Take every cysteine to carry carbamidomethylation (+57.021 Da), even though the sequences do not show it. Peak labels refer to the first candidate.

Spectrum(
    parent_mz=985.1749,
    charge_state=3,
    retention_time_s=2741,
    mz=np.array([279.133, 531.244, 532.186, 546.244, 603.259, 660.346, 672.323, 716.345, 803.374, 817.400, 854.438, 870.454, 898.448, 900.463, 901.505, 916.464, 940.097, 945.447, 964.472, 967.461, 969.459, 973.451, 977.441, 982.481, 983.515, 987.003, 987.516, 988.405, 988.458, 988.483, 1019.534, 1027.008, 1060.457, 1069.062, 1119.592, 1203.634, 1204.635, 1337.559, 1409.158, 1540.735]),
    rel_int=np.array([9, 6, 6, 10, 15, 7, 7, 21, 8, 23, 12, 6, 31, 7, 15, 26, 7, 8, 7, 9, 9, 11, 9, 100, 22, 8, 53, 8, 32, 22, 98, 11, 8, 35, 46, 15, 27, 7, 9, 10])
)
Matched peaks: {"y8": 901.505, "y19^2+": 1019.534, "y20^2+ +V": 1069.062, "y21^2+ +T": 1119.592, "y23^2+ +GI": 1204.635, "b5": 546.244, "b6 +G": 603.259, "b7 +I": 716.345, "b8 +T": 817.400, "b9 +V": 916.464, "b20^2+": 1027.008, "y16-18^2+": 854.438, "b9-18": 898.448, "b19-18^2+": 982.481}
Top hit: SSEELGITVPSKPPQNSTEAPLTSTLNR
Est. probability: 0.60

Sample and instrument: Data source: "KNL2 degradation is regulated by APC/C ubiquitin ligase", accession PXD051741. The sample was taken from Arabidopsis thaliana. Sample conditions: extract: IgG bead affinity purification, in-gel tryptic digest. Digestion: trypsin. Instrument used: maXis.